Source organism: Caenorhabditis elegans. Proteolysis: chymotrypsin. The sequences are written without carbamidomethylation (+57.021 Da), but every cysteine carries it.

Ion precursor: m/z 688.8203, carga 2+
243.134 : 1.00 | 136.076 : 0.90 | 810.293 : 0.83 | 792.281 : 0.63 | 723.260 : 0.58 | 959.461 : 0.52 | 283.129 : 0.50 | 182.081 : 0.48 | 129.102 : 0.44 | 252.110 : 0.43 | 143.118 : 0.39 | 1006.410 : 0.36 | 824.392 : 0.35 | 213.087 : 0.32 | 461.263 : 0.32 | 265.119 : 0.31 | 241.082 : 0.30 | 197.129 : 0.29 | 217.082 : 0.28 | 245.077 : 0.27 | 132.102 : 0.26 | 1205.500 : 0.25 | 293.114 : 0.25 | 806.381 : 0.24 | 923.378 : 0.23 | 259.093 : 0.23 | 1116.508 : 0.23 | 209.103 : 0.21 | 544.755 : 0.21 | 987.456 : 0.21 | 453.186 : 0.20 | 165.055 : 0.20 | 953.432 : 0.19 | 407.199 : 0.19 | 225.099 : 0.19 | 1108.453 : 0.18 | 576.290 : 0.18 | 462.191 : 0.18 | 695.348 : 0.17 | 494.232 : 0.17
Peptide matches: {"HNKVTDEYEEL": "almost certain, 99%"}
Formula: C59H89N15O23; Error: +0.3 ppm; Bonds covered: 6 of 10; Protein match: Branched-chain-amino-acid aminotransferase, cytosolic (bcat-1, P54688); Residues: 369-379; Protein's organism: Caenorhabditis elegans; Neutral mass: 1375.626 Da
What each peak is: y1 at 132.102, immonium Y at 136.076, y2-H2O at 243.134, b2 at 252.110, b4-H2O at 461.263, b8++ at 494.232, b6 at 695.348, b7-H2O at 806.381, b7 at 824.392, a8 at 959.461, b8 at 987.456, b9 at 1116.508